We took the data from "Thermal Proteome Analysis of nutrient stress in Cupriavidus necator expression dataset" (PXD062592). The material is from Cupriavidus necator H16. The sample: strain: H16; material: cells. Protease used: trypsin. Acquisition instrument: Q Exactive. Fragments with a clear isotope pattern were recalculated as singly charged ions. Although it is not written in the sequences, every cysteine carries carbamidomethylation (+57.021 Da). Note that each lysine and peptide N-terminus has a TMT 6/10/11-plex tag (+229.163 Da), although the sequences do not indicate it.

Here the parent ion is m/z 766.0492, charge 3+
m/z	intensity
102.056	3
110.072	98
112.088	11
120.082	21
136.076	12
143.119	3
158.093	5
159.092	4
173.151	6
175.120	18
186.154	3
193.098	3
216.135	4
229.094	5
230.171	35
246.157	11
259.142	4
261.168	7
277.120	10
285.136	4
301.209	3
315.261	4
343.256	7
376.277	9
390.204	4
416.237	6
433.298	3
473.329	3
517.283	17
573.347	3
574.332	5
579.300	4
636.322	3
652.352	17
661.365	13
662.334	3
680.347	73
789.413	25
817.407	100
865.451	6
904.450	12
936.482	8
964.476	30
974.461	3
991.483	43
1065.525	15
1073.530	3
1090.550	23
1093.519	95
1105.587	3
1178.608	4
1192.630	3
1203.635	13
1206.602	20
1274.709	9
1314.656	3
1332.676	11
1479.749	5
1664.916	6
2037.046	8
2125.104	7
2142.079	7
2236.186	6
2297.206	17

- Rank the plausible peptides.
  GETYHFELVSNESGAGITR (prob. 0.99)

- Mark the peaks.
  imm. E (102.056), imm. H (110.072), imm. R-NH3 (112.088), imm. F (120.082), imm. Y (136.076), y1-NH3+ (158.093), y1+ (175.120), tag ion (230.171), y2-NH3+ (259.142), internal FE (277.120), internal HF (285.136), internal FEL (390.204), b2+ (416.237), b3+ (517.283), y6+ (574.332), a4+ (652.352), y7+ (661.365), b4-H2O+ (662.334), b4+ (680.347), a5+ (789.413), b5+ (817.407), y9+ (904.450), a6+ (936.482), b6+ (964.476), y10-NH3+ (974.461), y10+ (991.483), a7+ (1065.525), y11-NH3+ (1073.530), y11+ (1090.550), b7+ (1093.519), a8+ (1178.608), y12+ (1203.635), b8+ (1206.602), y13+ (1332.676), y14+ (1479.749)

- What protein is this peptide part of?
  6,7-dimethyl-8-ribityllumazine synthase (ribH, Q0K7T9), residues 86 to 104.

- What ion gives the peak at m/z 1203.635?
  The ion observed at m/z 1203.635 is y12+. It represents the last 12 residues (LVSNESGAGITR), charge 1+.

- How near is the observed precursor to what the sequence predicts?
  The calculated m/z is 766.0518, so the error is -3.3 ppm.